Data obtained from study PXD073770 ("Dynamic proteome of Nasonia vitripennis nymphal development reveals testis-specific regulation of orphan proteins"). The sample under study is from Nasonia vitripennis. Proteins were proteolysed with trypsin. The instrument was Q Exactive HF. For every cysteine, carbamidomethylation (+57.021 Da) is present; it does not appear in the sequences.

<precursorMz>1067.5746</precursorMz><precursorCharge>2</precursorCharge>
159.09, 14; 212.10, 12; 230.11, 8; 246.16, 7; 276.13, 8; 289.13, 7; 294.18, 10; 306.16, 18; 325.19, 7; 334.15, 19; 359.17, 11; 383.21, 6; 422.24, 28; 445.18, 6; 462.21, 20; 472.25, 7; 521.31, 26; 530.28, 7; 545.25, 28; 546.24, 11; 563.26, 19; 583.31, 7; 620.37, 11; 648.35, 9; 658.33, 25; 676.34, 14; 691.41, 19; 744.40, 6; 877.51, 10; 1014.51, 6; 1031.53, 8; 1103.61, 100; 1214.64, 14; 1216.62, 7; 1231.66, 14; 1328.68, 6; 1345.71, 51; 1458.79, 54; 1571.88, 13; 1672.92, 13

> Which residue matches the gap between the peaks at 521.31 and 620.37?
For a gap of 99.06, the match is valine (V), with residue mass 99.07.

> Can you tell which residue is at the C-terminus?
Lysine, i.e. K.

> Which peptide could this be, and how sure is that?
1) WFQTIINQPESVAVVGAFK: very high, 99%

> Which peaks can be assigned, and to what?
imm(W) at 159.09 | int(QT-H2O) at 212.10 | int(QT) at 230.11 | int(FQ) at 276.13 | y2 at 294.18 | a2 at 306.16 | b2 at 334.15 | y4 at 422.24 | b3-NH3 at 445.18 | b3 at 462.21 | y5 at 521.31 | b4-H2O at 545.25 | b4 at 563.26 | int(PESVAV) at 583.31 | y6 at 620.37 | a5 at 648.35 | b5-H2O at 658.33 | b5 at 676.34 | y7 at 691.41 | y9 at 877.51 | b8-NH3 at 1014.51 | b8 at 1031.53 | y11 at 1103.61 | y12-NH3 at 1214.64 | y12 at 1231.66 | y13-NH3 at 1328.68 | y13 at 1345.71 | y14 at 1458.79 | y15 at 1571.88 | y16 at 1672.92

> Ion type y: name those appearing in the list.
y2, y4, y5, y6, y7, y9, y11, y12, y13, y14, y15 and y16.

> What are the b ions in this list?
b2, b3, b4, b5 and b8.

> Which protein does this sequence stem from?
Elongation factor 1-gamma (103316711, A0A7M7H607), residues 187 to 205.